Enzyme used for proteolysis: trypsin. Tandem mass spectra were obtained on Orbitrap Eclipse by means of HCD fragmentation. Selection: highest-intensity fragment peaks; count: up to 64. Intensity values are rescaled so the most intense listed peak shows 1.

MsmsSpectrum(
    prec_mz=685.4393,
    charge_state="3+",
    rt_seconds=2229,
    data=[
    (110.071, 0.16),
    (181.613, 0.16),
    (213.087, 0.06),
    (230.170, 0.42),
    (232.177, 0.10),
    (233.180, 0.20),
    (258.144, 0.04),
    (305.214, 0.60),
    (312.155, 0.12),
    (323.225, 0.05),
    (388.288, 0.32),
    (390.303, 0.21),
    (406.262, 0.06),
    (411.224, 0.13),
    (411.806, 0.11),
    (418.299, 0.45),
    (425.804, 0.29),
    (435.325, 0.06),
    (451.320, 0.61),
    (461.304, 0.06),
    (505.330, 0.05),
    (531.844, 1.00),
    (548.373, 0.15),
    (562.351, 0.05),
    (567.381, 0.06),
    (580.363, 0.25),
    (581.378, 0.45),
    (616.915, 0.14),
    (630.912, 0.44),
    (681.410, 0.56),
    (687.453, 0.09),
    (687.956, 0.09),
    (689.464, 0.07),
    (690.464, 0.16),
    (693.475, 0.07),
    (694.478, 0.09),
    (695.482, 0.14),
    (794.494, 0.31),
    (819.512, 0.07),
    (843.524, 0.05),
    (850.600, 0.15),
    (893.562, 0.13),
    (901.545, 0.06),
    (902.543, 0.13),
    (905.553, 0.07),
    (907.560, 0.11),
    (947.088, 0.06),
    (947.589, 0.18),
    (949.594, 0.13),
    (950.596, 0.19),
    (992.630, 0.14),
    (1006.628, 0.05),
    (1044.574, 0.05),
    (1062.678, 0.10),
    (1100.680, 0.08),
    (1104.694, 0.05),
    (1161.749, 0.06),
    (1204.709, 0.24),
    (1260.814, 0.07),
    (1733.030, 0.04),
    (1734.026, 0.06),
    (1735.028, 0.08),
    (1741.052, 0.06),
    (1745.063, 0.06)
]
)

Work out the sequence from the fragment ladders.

The 3+ precursor at m/z 685.4393 corresponds to a neutral mass of 2053.296 Da.

For the y series, read from the C-terminus and start from water plus a proton (19.018):
y1 451.320: +432.302 = K(+304.21)
y2 580.363: +129.043 = E
y3 681.410: +101.047 = T
y4 794.494: +113.084 = L/I
y5 893.562: +99.068 = V
y6 992.630: +99.068 = V
y8 1204.709: +212.079 = tentatively D + P, order unknown
Step from the last y ion to MH+: 849.59 = tentatively K(+304.21) + L/I, after taking off the terminal +304.21, order unknown

b series (read from the N-terminus; start 1.007, a proton):
b1 418.299: +417.292 = L/I with the terminal +304.21
b2 850.600: +432.301 = K(+304.21)
b4 1062.678: +212.078 = tentatively D + P, order unknown
b5 1161.749: +99.071 = V
b6 1260.814: +99.065 = V

Partial sequence: (tmtpro)-LK(tmtpro){212.078}VVLTEK(tmtpro). Leu and Ile weigh the same, so both are written L.

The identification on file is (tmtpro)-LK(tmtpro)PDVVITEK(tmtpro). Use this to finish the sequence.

- PD: calculated 212.080, observed 212.078
Total: 2053.297 Da calculated, 2053.296 Da from the precursor.

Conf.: 0.99
Labelled peaks:
531.844  b4 2+
451.320  y1
305.214  tag ion
681.410  y3
581.378  b5 2+
418.299  b1
630.912  b6 2+
794.494  y4
425.804  b2 2+
580.363  y2
1204.709  y8
390.303  a1
850.600  b2
992.630  y6
893.562  y5
411.224  internal PDVV
312.155  internal PDV
1062.678  b4
687.956  b7 2+ 13C
687.453  b7 2+
1260.814  b6
213.087  internal PD
1161.749  b5
562.351  y2-H2O